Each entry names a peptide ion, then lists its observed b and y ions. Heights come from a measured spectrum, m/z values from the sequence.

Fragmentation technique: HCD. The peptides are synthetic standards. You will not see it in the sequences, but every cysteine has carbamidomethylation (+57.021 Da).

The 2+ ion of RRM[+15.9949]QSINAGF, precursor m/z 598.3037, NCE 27
```
166.086;64 "y1"
223.108;59 "y2"
294.145;33 "y3"
313.210;26 "b2"
338.171;13 "b5++"
394.713;23 "b6++"
408.188;33 "y4"
451.735;59 "b7++"
460.245;21 "b3"
487.253;56 "b8++"
515.764;100 "b9++"
1039.499;15 "y9"
```

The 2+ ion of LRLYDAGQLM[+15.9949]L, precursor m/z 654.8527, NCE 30
```
132.102;5 "y1"
270.192;6 "b2"
279.137;68 "y2"
366.706;2 "b6++"
383.277;2 "b3"
392.221;18 "y3"
395.216;7 "b7++"
459.246;29 "b8++"
515.788;13 "b9++"
546.340;9 "b4"
589.305;3 "b10++"
661.367;24 "b5"
732.404;17 "b6"
789.425;18 "b7"
917.484;100 "b8"
1030.568;53 "b9"
1177.603;5 "b10"
```

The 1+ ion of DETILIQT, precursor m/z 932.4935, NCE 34
```
120.066;1 "y1"
245.077;32 "b2"
248.124;16 "y2"
346.124;100 "b3"
361.208;4 "y3"
459.209;75 "b4"
572.293;31 "b5"
685.377;2 "b6"
```

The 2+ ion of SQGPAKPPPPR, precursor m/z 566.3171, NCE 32
```
175.119;2 "y1"
216.098;8 "b2"
272.172;1 "y2"
273.119;5 "b3"
282.169;2 "y5++"
346.216;2 "y6++"
369.224;5 "y3"
430.261;9 "y8++"
441.209;6 "b5"
458.772;25 "y9++"
466.277;8 "y4"
522.801;3 "y10++"
563.330;100 "y5"
569.304;7 "b6"
666.357;3 "b7"
691.425;5 "y6"
762.462;3 "y7"
763.410;2 "b8"
859.515;6 "y8"
916.536;13 "y9"
```

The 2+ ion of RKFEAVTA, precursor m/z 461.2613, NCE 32
```
191.103;100 "y2"
281.161;2 "b4++"
285.203;3 "b2"
290.171;1 "y3"
316.679;18 "b5++"
366.214;14 "b6++"
416.737;5 "b7++"
432.272;4 "b3"
561.314;32 "b4"
632.352;65 "b5"
731.420;73 "b6"
832.468;3 "b7"
```

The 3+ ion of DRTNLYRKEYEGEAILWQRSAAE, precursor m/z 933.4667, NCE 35
```
148.060;50 "y1"
219.098;44 "y2"
272.135;33 "b2"
460.241;14 "b7++"
487.226;36 "b4"
524.288;20 "b8++"
533.268;34 "y5"
588.810;14 "b9++"
600.310;48 "b5"
661.326;50 "y6"
734.863;27 "b11++"
763.373;70 "b6"
827.895;77 "b13++"
847.406;100 "y7"
863.413;95 "b14++"
919.474;61 "b7"
919.955;62 "b15++"
```

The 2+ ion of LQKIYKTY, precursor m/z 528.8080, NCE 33
```
182.081;54 "y1"
242.150;82 "b2"
283.129;52 "y2"
370.245;20 "b3"
387.747;4 "b6++"
408.237;20 "y6++"
411.224;42 "y3"
438.271;12 "b7++"
472.266;8 "y7++"
483.329;36 "b4"
574.287;44 "y4"
646.392;14 "b5"
687.371;31 "y5"
774.487;5 "b6"
815.466;100 "y6"
943.525;8 "y7"
```

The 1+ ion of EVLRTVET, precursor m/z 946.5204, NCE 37
```
229.118;100 "b2"
342.202;15 "b3"
498.303;60 "b4"
599.351;15 "b5"
605.325;11 "y5"
698.420;17 "b6"
817.478;28 "y7"
827.462;89 "b7"
```

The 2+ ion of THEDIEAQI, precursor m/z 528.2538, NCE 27
```
132.102;24 "y1"
239.114;8 "b2"
260.160;11 "y2"
331.198;3 "y3"
363.159;12 "b6++"
368.156;5 "b3"
398.677;19 "b7++"
462.707;2 "b8++"
483.183;15 "b4"
596.267;33 "b5"
725.310;100 "b6"
796.347;54 "b7"
924.406;33 "b8"
```

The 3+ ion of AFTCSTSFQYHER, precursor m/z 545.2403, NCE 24
```
175.119;2 "y1"
219.113;20 "b2"
304.162;2 "y2"
320.160;5 "b3"
366.675;1 "y5++"
440.209;2 "y6++"
441.220;5 "y3"
483.725;3 "y7++"
534.249;6 "y8++"
577.765;28 "y9++"
604.284;7 "y4"
657.780;37 "y10++"
708.304;100 "y11++"
732.342;5 "y5"
781.838;3 "y12++"
879.411;3 "y6"
966.443;4 "y7"
1067.490;2 "y8"
1154.522;5 "y9"
```

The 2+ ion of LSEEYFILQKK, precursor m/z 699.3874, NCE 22
```
147.113;19 "y1"
201.123;22 "b2"
275.208;23 "y2"
330.166;9 "b3"
403.266;24 "y3"
459.209;26 "b4"
470.287;3 "y7++"
516.350;36 "y4"
534.808;13 "y8++"
599.329;87 "y9++"
622.272;15 "b5"
629.434;27 "y5"
642.845;100 "y10++"
769.340;16 "b6"
776.503;51 "y6"
882.424;13 "b7"
939.566;40 "y7"
995.508;7 "b8"
1068.609;25 "y8"
1123.567;8 "b9"
1197.651;20 "y9"
1251.662;6 "b10"
1284.683;10 "y10"
```

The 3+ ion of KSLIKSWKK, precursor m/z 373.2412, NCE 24
```
147.113;20 "y1"
274.663;16 "y4++"
275.208;5 "y2"
329.218;4 "b3"
338.711;4 "y5++"
395.253;9 "y6++"
442.302;9 "b4"
451.795;12 "y7++"
461.287;8 "y3"
486.305;26 "b8++"
495.311;100 "y8++"
548.319;31 "y4"
570.397;5 "b5"
676.414;11 "y5"
789.498;7 "y6"
843.509;8 "b7"
```

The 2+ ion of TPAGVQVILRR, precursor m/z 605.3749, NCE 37
```
175.119;100 "y1"
199.108;31 "b2"
270.145;15 "b3"
327.166;22 "b4"
331.220;4 "y2"
392.761;5 "y6++"
426.235;9 "b5"
442.295;2 "y7++"
444.304;5 "y3"
470.806;15 "y8++"
506.325;13 "y9++"
554.293;5 "b6"
554.851;93 "y10++"
557.388;7 "y4"
653.362;5 "b7"
656.457;13 "y5"
784.515;33 "y6"
883.584;4 "y7"
940.605;16 "y8"
1011.642;22 "y9"
1035.631;11 "b10"
```

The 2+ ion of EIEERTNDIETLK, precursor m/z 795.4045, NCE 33
```
147.113;59 "y1"
243.134;14 "b2"
260.197;43 "y2"
361.245;46 "y3"
372.177;2 "b3"
490.287;16 "y4"
494.223;14 "b8++"
545.299;7 "y9++"
550.765;9 "b9++"
603.371;31 "y5"
609.820;22 "y10++"
615.286;7 "b10++"
657.320;12 "b5"
665.810;7 "b11++"
674.341;6 "y11++"
730.883;12 "y12++"
832.441;2 "y7"
872.411;6 "b7"
933.489;4 "y8"
987.438;100 "b8"
1100.522;35 "b9"
1218.632;2 "y10"
1229.564;56 "b10"
1330.612;40 "b11"
1347.675;4 "y11"
1443.696;20 "b12"
```